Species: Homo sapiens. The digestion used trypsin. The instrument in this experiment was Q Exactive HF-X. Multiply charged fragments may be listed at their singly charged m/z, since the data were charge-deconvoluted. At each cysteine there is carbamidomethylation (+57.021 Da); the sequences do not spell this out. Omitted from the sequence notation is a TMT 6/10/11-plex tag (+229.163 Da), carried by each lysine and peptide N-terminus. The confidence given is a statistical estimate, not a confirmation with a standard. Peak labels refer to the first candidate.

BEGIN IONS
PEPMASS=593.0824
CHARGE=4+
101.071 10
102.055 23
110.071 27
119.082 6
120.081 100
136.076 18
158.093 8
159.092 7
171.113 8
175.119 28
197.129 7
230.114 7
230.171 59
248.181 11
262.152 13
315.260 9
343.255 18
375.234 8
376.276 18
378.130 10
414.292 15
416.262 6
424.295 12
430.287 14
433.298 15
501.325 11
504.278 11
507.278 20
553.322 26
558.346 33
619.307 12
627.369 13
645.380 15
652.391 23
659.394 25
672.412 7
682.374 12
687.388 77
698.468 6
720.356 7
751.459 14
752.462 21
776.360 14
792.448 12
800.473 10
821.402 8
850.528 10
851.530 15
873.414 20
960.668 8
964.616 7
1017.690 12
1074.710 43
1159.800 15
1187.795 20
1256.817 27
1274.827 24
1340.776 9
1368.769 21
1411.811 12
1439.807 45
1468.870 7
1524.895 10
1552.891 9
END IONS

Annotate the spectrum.
175.119	y1
416.262	y3
553.322	y4
652.391	y5
751.459	y6
850.528	y7
343.255	b1
414.292	b2
501.325	b3
558.346	b4
687.388	b5
800.473	b6
158.093	y1-NH3
315.260	a1
659.394	a5
378.130	int(DDF)
101.071	immonium Q
102.055	immonium E
110.071	immonium H
120.081	immonium F
230.171	tag ion

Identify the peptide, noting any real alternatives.
#1 LASGEITQDDFLVVVHQIR [0.99]